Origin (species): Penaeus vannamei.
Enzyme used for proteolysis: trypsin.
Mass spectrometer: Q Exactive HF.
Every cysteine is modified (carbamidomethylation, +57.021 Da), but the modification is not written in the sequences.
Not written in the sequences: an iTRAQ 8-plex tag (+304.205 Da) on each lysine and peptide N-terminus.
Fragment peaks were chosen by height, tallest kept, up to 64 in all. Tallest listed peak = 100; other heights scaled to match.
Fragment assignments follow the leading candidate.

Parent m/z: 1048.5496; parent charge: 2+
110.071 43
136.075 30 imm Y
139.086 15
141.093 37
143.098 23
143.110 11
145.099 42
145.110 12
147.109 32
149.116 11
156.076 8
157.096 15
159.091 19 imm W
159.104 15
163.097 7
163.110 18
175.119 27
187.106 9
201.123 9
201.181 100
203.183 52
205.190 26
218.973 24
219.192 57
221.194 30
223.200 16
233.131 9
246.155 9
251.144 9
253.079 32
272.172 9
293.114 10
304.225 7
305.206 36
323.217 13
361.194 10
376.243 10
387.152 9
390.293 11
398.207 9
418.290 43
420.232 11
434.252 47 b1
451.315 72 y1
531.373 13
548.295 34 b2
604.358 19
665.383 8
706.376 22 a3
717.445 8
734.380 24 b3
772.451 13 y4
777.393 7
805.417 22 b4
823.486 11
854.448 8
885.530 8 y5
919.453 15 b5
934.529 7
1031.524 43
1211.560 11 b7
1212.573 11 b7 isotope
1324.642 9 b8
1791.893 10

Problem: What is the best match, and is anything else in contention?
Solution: ENWANEYLSSFK
Match confidence: very high

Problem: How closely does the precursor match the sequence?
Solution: Since the calculated m/z is 1048.5491, the error works out to +0.5 ppm.